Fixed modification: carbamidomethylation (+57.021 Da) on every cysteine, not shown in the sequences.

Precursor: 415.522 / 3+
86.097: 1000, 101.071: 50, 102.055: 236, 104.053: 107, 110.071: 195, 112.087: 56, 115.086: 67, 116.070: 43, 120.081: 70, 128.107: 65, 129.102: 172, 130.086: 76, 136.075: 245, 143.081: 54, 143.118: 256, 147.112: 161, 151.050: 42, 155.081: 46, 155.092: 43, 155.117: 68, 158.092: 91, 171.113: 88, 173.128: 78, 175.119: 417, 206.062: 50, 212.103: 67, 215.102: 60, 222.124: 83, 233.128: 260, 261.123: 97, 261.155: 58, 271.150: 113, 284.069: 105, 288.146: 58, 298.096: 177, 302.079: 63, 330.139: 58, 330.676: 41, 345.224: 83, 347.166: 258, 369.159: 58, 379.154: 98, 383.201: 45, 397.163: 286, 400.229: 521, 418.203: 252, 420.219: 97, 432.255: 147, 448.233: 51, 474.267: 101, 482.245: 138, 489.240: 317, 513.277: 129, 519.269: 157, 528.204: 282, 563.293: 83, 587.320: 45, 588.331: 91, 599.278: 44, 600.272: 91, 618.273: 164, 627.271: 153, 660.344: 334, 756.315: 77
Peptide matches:
  HCVMVEAAGDR	99%
Modifications: only the fixed ones; Chemical formula: C49H81N17O17S2; Calculated mass: 1243.5438 Da; Share of listed intensity explained: 35%; Bonds covered: 8 of 10; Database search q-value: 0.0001; Protein: Chaperone Ric-8A (Ric8a, Q3TIR3); Protein positions: 256-266; Protein's organism: Mus musculus
Ions assigned: 175.119 = y1, 489.240 = y5, 397.163 = b3, 528.204 = b4, 347.166 = y3, 418.203 = y4, 102.055 = imm(E), 110.071 = imm(H), 298.096 = b2, 627.271 = b5, 104.053 = imm(M), 379.154 = b3-H2O, 600.272 = y6-H2O, 158.092 = y1-NH3, 756.315 = b6, 330.139 = y3-NH3, 112.087 = imm(R-NH3), 599.278 = a5

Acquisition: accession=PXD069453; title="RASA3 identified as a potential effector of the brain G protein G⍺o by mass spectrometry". The analysed material came from Mus musculus. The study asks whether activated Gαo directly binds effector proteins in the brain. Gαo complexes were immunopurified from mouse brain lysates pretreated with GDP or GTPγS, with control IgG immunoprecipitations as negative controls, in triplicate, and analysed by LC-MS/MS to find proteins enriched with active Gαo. Digestion of the proteins employed trypsin. Tandem mass spectra were obtained on Q Exactive Plus by means of HCD fragmentation.